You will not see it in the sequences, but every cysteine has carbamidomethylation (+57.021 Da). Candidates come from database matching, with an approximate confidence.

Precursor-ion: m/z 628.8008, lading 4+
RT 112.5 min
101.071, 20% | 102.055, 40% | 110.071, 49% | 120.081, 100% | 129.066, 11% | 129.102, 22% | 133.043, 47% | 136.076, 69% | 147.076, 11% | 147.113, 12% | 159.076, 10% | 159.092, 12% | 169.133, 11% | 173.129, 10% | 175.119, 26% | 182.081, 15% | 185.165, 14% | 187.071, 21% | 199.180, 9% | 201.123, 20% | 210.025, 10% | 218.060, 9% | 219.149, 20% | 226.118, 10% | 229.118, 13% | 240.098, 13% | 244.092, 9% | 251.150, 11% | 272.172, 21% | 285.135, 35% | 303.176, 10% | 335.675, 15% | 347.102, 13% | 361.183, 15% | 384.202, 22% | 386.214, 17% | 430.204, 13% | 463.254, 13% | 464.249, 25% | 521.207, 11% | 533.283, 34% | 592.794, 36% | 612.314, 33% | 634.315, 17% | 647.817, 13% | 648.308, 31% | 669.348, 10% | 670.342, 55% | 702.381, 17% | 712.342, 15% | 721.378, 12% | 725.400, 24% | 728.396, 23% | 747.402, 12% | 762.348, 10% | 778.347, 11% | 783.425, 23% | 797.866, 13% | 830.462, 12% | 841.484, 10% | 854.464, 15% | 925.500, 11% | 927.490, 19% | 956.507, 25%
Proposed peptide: FHVN(+0.98)LLCGEEQGSDAALHFNPR (confidence 80%) / FHVNLLCGEEQGSDAALHFNPR picked at isotope +1 (confidence 5%)
From protein: Galectin-7 (LGALS7, P47929); Residues: 33-54; Neutral mass: 2511.174 Da
Annotated peaks (best match): 101.071 -> immonium Q, 102.055 -> immonium E, 110.071 -> immonium H, 120.081 -> immonium F, 133.043 -> immonium C(cam), 159.076 -> int GE-CO, 175.119 -> y(1), 187.071 -> int GE, 201.123 -> int N(+0.98)L-CO, 218.060 -> int CG, 229.118 -> int N(+0.98)L, 251.150 -> int LH, 272.172 -> y(2), 285.135 -> b(2), 335.675 -> y(5)²⁺, 347.102 -> int CGE, 384.202 -> b(3), 386.214 -> y(3), 463.254 -> y(8)²⁺, 533.283 -> y(4), 592.794 -> y(11)²⁺, 612.314 -> b(5), 647.817 -> y(12)-H2O²⁺, 648.308 -> y(12)-NH3²⁺, 670.342 -> y(5), 712.342 -> y(13)-H2O²⁺, 725.400 -> b(6), 783.425 -> y(6), 854.464 -> y(7), 925.500 -> y(8)

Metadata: Biological source: Homo sapiens. Proteolysis was carried out with trypsin. Fragmentation | HCD.